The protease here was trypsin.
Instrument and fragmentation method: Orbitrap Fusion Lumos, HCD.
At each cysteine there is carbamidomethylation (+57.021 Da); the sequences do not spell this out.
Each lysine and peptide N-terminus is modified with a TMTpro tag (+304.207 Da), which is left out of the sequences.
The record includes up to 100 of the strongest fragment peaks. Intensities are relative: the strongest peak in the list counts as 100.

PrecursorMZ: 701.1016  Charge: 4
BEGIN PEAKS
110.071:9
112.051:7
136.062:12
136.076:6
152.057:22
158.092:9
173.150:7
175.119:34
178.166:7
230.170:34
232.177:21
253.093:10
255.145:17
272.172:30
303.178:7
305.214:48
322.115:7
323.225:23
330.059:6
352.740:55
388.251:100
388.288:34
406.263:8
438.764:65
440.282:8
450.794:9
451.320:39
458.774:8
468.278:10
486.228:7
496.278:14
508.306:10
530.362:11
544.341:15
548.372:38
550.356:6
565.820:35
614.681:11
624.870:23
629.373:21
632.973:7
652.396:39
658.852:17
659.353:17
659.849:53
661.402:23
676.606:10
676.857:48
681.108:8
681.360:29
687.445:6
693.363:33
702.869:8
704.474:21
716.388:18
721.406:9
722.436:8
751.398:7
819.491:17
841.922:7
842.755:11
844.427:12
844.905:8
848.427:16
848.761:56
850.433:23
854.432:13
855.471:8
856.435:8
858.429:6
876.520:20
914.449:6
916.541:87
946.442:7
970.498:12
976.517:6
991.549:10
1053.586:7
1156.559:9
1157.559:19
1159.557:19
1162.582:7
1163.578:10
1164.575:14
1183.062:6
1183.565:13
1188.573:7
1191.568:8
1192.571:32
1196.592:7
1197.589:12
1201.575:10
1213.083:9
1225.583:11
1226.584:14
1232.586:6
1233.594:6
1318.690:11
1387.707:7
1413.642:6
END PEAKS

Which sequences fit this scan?
YKDDADS(ph)PTEDGDKPR
Probability: 99%

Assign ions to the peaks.
175.119 [y1 +R]; 272.172 [y2 +P]; 704.474 [y3 +K]; 352.740 [y3^2+]; 876.520 [y5 +GD]; 438.764 [y5^2+]; 991.549 [y6 +D]; 496.278 [y6^2+]; 1318.690 [y9 +PTE]; 659.849 [y9^2+]; 468.278 [b1 +Y]; 450.794 [b2^2+ +K]; 508.306 [b3^2+ +D]; 565.820 [b4^2+ +D]; 658.852 [b6^2+ +AD]; 158.092 [y1-NH3]; 255.145 [y2-NH3]; 687.445 [y3-NH3]; 1387.707 [y10-H3PO4]; 844.905 [y13-H3PO4^2+]; 693.363 [b7-H3PO4^2+]; 914.449 [b11-H3PO4^2+]; 440.282 [a1]; 676.606 [p-H3PO4^4+]; 136.076 [Imm-Y]; 305.214 [tag ion]; 659.353 [b6^2+ 13C]

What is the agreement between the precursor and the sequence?
The m/z calculates to 701.1007, so the error is +1.2 ppm.

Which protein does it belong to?
E3 ubiquitin-protein ligase MGRN1 (MGRN1, O60291), residues 100 to 115.

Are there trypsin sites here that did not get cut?
Number missed: 1, directly after K2.